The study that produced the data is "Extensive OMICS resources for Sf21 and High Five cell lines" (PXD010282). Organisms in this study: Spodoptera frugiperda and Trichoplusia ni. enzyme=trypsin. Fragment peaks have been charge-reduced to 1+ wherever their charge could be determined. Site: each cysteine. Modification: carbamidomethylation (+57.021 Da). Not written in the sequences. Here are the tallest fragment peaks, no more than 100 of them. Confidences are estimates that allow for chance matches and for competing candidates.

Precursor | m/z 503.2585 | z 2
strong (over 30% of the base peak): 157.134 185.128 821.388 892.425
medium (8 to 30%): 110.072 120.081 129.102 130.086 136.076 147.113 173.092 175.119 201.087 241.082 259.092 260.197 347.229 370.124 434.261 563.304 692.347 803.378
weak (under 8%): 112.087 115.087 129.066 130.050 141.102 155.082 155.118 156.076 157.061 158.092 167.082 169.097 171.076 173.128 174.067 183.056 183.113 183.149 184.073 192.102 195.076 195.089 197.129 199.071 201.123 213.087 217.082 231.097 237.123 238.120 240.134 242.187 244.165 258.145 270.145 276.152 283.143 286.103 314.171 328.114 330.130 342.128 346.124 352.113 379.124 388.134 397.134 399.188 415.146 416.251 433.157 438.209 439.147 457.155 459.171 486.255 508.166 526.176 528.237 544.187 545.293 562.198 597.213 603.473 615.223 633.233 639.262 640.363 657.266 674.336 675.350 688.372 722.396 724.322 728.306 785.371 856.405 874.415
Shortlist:
#1 LAEEESSIK (confidence 99%)
Mods: none
Chemical formula: C42H72N10O18
Backbone bonds with an ion: 8 of 8
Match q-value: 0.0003
Interpreted peaks:
y(1)-H2O 129.102
y(1)-NH3 130.086
y(1) 147.113
a(2) 157.134
int(AE-CO) 173.092
int(SI-CO) 173.128
int(SI-H2O) 183.113
b(2) 185.128
int(ES-H2O) 199.071
int(AE) 201.087
int(SI) 201.123
int(ES) 217.082
int(EE-CO) 231.097
int(EE-H2O) 241.082
y(2)-H2O 242.187
int(EE) 259.092
y(2) 260.197
b(3) 314.171
int(EES-H2O) 328.114
int(AEE) 330.130
int(EES) 346.124
y(3) 347.229
int(EEE-H2O) 370.124
int(EEE) 388.134
y(4)-H2O 416.251
int(EESS) 433.157
y(4) 434.261
int(AEEE) 459.171
y(5)-H2O 545.293
y(5) 563.304
y(6)-H2O 674.336
y(6) 692.347
b(7)-H2O 728.306
y(7)-H2O 803.378
y(7) 821.388
y(8)-H2O 874.415
y(8) 892.425